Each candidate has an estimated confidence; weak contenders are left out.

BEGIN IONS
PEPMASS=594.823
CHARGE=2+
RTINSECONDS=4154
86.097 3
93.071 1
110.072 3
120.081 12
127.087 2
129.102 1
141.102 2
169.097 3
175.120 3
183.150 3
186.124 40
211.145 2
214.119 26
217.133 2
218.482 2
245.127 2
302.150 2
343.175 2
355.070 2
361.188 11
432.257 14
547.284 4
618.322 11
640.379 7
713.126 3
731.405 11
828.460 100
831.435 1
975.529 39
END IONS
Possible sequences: {"NVFPLADGTVR": "99%"}
Molecular formula: C53H85N15O16
Calculated mass: 1187.6299 Da
Bond coverage: 7 of 10
Protein: C-Jun-amino-terminal kinase-interacting protein 3 (MAPK8IP3, Q9UPT6)
Protein's organism: Homo sapiens
Neutral mass: 1187.631 Da
Annotation: {"86.097": "imm(L/I)", "120.081": "imm(F)", "175.120": "y(1)", "183.150": "int PL-CO", "186.124": "a(2)", "211.145": "int PL", "214.119": "b(2)", "217.133": "int FP-CO", "245.127": "int FP", "343.175": "b(3)-H2O", "361.188": "b(3)", "432.257": "y(4)", "547.284": "y(5)", "618.322": "y(6)", "731.405": "y(7)", "828.460": "y(8)", "975.529": "y(9)"}

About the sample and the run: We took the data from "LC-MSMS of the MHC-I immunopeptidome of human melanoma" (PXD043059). The sample was sourced from Homo sapiens. Conditions of this sample: extract: MHC class I immunoprecipitated peptides. A protease was not used on the sample before the peptides were measured. Instrument for these spectra: orbitrap.